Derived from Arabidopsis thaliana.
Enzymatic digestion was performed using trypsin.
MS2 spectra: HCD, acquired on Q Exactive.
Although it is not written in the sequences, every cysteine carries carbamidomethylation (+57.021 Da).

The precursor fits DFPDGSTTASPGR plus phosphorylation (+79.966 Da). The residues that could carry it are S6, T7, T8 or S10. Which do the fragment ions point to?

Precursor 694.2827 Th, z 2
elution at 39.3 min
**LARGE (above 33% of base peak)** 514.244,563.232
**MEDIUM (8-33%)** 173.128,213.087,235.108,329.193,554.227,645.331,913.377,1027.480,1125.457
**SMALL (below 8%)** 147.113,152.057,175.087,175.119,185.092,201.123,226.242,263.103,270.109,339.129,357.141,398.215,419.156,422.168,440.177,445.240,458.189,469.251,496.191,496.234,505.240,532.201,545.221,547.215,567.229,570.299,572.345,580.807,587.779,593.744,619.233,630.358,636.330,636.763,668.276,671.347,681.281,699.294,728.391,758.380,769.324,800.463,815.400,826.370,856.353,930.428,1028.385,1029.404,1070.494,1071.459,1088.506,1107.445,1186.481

Supporting ion data: y4 at 496.191 and y5 at 567.229. Fit: S10, not T8. Ion(s) y4 at 496.191, y5 at 567.229 and y6 at 668.276: match for S10, no match for T7. When tested against y4 at 496.191, y6 at 668.276 and y7 at 769.324, the placement at S10 holds and the placement at S6 does not. The modification is assigned to S10: DFPDGSTTAS(+79.97)PGR.

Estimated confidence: almost certain
Explained peaks:
175.119: y1 +R
329.193: y3 +PG
496.191: y4 +S(+79.97)
567.229: y5 +A
668.276: y6 +T
769.324: y7 +T
856.353: y8 +S
913.377: y9 +G
1125.457: y11 +PD
563.232: y11++
636.763: y12++ +F
263.103: b2 +DF
532.201: b5 +PDG
619.233: b6 +S
398.215: y4-H3PO4
469.251: y5-H3PO4
570.299: y6-H3PO4
671.347: y7-H3PO4
758.380: y8-H3PO4
815.400: y9-H3PO4
930.428: y10-H3PO4
1027.480: y11-H3PO4
1107.445: y11-H2O
514.244: y11-H3PO4++
554.227: y11-H2O++
587.779: y12-H3PO4++
235.108: a2
185.092: internal PD-CO
213.087: internal PD
270.109: internal PDG
357.141: internal PDGS
458.189: internal PDGST